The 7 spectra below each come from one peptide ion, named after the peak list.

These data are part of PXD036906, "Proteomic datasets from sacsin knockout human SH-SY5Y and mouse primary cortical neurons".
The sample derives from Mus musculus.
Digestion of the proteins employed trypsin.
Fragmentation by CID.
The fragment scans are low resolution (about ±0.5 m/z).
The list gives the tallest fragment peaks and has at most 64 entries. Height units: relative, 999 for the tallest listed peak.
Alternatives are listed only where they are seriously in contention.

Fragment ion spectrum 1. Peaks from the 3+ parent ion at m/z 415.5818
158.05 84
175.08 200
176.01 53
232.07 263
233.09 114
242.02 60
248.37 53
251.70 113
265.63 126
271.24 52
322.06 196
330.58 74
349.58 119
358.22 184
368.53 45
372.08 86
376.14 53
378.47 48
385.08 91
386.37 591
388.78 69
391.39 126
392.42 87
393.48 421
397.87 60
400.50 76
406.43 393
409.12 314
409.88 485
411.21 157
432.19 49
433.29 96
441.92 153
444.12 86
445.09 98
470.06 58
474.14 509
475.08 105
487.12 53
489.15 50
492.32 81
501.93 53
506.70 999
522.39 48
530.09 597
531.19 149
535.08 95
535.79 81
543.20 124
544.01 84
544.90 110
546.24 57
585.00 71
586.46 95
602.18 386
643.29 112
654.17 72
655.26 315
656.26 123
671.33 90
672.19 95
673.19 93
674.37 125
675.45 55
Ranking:
1) [+229.1629]-YHLQSVIR (probable)
Formula: C54[13C]4H94N15[15N]O14
Backbone bonds with an ion: 4 of 7
Protein's organism: Mus musculus
Matched peaks: 175.08 [y1]; 265.63 [b2(2+)]; 322.06 [b3(2+)]; 358.22 [y6(2+)]; 386.37 [b4(2+)]; 474.14 [y4]; 475.08 [y4 M+1]; 530.09 [b2]; 531.19 [b2 M+1]; 535.79 [b7(2+)]; 602.18 [y5]; 643.29 [b3]

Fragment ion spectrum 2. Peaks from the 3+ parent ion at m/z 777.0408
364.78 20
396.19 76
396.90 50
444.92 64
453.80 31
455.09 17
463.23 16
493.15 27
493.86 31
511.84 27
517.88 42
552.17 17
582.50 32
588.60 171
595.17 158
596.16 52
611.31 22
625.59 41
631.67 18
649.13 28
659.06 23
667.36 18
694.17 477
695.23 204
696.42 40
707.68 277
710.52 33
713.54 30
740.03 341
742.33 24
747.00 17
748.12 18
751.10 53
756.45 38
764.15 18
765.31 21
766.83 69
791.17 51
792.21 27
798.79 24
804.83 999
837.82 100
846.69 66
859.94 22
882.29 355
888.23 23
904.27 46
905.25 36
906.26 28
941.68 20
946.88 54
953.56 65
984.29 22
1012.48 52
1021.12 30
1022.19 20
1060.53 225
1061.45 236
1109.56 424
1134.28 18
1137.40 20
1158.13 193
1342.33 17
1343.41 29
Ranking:
1) [+229.1629]-VC[+57.0215]GMQVYQLDTGHYLC[+57.0215]R (probable)
Formula: C97[13C]4H158N27[15N]O29S3
Backbone bonds with an ion: 4 of 16
Protein's organism: Mus musculus
Matched peaks: 453.80 [y7(2+)]; 611.31 [y4]; 713.54 [y11(2+)]; 859.94 [b13(2+)]; 941.68 [b14(2+)]

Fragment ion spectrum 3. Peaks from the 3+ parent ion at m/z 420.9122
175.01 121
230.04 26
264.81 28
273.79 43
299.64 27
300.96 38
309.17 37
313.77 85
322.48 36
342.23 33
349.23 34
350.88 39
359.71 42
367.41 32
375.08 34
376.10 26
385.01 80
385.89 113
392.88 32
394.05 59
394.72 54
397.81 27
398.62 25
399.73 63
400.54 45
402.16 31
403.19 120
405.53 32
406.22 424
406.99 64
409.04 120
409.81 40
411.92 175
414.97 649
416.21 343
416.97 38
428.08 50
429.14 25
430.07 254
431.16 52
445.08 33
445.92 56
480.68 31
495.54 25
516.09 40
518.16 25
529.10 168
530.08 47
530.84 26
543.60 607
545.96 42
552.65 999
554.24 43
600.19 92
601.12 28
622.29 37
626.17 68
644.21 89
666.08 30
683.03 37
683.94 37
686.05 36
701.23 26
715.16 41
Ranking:
1) [+229.1629]-AELTATNRR (confident)
Formula: C49[13C]4H94N17[15N]O17
Backbone bonds with an ion: 4 of 8
Protein's organism: Mus musculus
Matched peaks: 175.01 [y1]; 313.77 [b4-18(2+)]; 402.16 [a2]; 409.04 [b6(2+)]; 414.97 [prec-18(3+)]; 430.07 [b2]; 431.16 [b2 M+1]; 445.08 [y3]; 529.10 [y4-17]; 530.08 [y4-17 M+1]; 543.60 [b8(2+)]; 600.19 [y5-17]; 601.12 [y5-17 M+1]; 644.21 [b4]

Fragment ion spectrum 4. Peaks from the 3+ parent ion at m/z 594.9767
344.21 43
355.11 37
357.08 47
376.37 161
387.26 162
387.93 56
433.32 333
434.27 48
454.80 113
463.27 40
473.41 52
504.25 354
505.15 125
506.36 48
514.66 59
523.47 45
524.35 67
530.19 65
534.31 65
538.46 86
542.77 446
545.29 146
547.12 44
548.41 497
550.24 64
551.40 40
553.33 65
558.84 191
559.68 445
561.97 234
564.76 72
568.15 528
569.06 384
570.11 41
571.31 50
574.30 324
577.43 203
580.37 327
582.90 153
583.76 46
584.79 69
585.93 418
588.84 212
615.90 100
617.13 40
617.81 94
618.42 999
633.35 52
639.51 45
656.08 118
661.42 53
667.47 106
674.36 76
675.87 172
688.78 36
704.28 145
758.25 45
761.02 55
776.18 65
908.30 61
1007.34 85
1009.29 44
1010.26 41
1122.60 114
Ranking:
1) [+229.1629]-DTDAEFVDIDGK[+229.1629] (confident)
Formula: C72[13C]8H125N15[15N]2O28
Backbone bonds with an ion: 6 of 11
Protein's organism: Mus musculus
Matched peaks: 376.37 [y1]; 433.32 [y2]; 434.27 [y2 M+1]; 454.80 [b6(2+)]; 504.25 [b7(2+)]; 548.41 [y3]; 561.97 [b8(2+)]; 618.42 [b9(2+)]; 661.42 [y4]; 675.87 [b10(2+)]; 704.28 [b11(2+)]; 1007.34 [b7]; 1122.60 [b8]

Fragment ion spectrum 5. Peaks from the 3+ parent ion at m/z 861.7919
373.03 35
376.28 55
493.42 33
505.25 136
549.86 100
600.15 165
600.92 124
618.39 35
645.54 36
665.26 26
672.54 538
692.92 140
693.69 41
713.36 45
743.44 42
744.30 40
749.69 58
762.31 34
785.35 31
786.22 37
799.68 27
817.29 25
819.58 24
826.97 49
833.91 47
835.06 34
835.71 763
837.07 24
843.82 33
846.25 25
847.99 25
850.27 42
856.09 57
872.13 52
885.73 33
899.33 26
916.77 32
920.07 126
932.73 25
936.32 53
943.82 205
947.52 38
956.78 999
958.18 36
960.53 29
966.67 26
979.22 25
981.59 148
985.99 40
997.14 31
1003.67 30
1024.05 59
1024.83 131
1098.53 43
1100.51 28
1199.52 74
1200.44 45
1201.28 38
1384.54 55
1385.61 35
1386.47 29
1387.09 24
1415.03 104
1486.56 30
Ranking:
1) [+229.1629]-AEGTGVQLLTPDSWNIPLTDAR (probable)
Formula: C111[13C]4H184N29[15N]O37
Backbone bonds with an ion: 6 of 21
Protein's organism: Mus musculus
Matched peaks: 549.86 [b9(2+)]; 600.15 [b10(2+)]; 672.54 [y6]; 692.92 [y12(2+)]; 743.44 [y13(2+)]; 785.35 [y7]; 899.33 [y8]; 920.07 [y16(2+)]; 956.78 [b16(2+)]; 1098.53 [b9]; 1199.52 [b10]; 1200.44 [b10 M+1]; 1384.54 [y12]; 1385.61 [y12 M+1]

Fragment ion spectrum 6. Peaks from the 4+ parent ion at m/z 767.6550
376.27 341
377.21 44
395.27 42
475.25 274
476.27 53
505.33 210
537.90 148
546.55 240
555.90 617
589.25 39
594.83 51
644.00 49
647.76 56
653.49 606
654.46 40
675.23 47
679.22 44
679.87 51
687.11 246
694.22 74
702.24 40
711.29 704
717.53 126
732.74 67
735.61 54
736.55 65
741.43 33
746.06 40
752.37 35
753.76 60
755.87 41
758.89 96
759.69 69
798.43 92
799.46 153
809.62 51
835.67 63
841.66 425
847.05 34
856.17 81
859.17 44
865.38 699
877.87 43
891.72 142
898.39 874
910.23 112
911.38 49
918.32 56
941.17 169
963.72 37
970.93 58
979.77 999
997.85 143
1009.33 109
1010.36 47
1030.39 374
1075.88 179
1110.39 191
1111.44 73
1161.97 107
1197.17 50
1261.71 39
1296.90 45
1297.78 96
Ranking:
1) [+229.1629]-DYTGEDVTPENFLAVLRGDAEAVK[+229.1629] (confident)
Formula: C130[13C]8H217N31[15N]2O45
Backbone bonds with an ion: 15 of 23
Protein's organism: Mus musculus
Matched peaks: 376.27 [y1]; 377.21 [y1 M+1]; 475.25 [y2]; 476.27 [y2 M+1]; 505.33 [b7(2+)]; 537.90 [y8(2+)]; 555.90 [b8(2+)]; 653.49 [y16(3+)]; 675.23 [y4]; 687.11 [y17(3+)]; 799.46 [b12(2+)]; 809.62 [y13(2+)]; 856.17 [b13(2+)]; 891.72 [b14(2+)]; 910.23 [b6]; 911.38 [b6 M+1]; 918.32 [y7]; 941.17 [b15(2+)]; 979.77 [y16(2+)]; 997.85 [b16(2+)]; 1009.33 [b7]; 1010.36 [b7 M+1]; 1030.39 [y17(2+)]; 1075.88 [b17(2+)]; 1110.39 [b8]; 1111.44 [b8 M+1]; 1161.97 [b19(2+)]; 1197.17 [b20(2+)]; 1261.71 [b21(2+)]

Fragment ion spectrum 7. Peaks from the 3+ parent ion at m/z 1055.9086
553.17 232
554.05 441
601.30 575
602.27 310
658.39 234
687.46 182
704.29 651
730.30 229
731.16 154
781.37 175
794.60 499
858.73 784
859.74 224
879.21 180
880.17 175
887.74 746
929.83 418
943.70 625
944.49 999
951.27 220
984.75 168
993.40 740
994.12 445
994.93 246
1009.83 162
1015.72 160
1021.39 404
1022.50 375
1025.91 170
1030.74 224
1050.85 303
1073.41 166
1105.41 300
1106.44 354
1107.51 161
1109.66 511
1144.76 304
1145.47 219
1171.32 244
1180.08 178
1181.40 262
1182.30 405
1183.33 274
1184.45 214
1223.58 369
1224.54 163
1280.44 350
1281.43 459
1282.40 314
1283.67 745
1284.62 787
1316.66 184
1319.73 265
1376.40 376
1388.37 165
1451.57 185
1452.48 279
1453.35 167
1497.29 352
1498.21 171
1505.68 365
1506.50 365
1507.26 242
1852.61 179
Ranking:
1) [+229.1629]-YQNLK[+229.1629]PIGSGAQGIVC[+57.0215]AAYDAILER (probable)
Formula: C135[13C]8H231N35[15N]2O41S
Backbone bonds with an ion: 9 of 24
Protein's organism: Mus musculus
Matched peaks: 553.17 [b5(2+)]; 601.30 [y5]; 658.39 [b7(2+)]; 730.30 [b4-18 or b9(2+)]; 794.60 [b11(2+)]; 858.73 [b12(2+)]; 879.21 [y7]; 943.70 [b14(2+)]; 993.40 [b15(2+)]; 1021.39 [y9]; 1030.74 [y20(2+)]; 1073.41 [b16(2+)]; 1105.41 [b5]; 1181.40 [y10]; 1280.44 [y11]; 1283.67 [b20(2+)]